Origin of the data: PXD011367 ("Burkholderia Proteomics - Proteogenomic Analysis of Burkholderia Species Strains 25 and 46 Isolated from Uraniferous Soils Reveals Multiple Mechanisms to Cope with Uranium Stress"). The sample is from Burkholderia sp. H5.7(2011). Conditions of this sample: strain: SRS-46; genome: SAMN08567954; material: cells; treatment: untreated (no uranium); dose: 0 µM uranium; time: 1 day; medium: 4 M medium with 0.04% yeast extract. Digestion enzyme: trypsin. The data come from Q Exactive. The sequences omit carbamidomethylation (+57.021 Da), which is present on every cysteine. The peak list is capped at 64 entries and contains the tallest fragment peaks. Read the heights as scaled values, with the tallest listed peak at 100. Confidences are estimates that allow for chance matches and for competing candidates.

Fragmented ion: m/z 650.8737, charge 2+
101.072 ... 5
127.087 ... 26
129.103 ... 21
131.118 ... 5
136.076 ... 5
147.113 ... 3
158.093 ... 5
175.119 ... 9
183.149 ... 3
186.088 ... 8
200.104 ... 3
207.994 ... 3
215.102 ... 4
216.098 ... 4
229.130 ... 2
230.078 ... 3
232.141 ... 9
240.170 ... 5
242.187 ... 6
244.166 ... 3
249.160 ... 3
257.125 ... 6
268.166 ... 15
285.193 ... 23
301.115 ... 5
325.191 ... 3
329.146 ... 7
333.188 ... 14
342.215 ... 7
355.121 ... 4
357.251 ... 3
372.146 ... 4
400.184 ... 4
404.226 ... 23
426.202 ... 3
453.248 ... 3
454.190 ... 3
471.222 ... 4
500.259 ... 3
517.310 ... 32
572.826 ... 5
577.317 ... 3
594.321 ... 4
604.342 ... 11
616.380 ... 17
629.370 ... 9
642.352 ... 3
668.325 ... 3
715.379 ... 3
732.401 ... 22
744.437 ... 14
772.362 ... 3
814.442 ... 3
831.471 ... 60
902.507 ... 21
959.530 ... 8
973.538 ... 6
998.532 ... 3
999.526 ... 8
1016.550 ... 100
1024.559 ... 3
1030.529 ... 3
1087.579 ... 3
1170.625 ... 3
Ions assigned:
175.119,y1 +R
232.141,y2 +G
333.188,y3 +T
404.226,y4 +A
517.310,y5 +L
616.380,y6 +V
744.437,y7 +Q
831.471,y8 +S
959.530,y9 +Q
1016.550,y10 +G
285.193,b2 +LK(+43.01)
342.215,b3 +G
158.093,y1-NH3
814.442,y8-NH3
998.532,y10-H2O
999.526,y10-NH3
1170.625,y11-NH3
268.166,b2-NH3
325.191,b3-NH3
453.248,b4-NH3
642.352,precursor-NH3++
186.088,int GQ
216.098,int QS
229.130,int K(+43.01)G
101.072,immonium Q
Interpretation: LK(+43.01)GQSQVLATGR, 0.85
Modifications: carbamylation on K2
Molecular formula: C54H97N19O18
Monoisotopic mass: 1299.7259 Da
Precursor mass error: +5.3 ppm
Intensity explained: 61%
Bonds covered: 10 of 11
Measured neutral mass: 1299.733 Da
Stretches of unproven order: L1-K2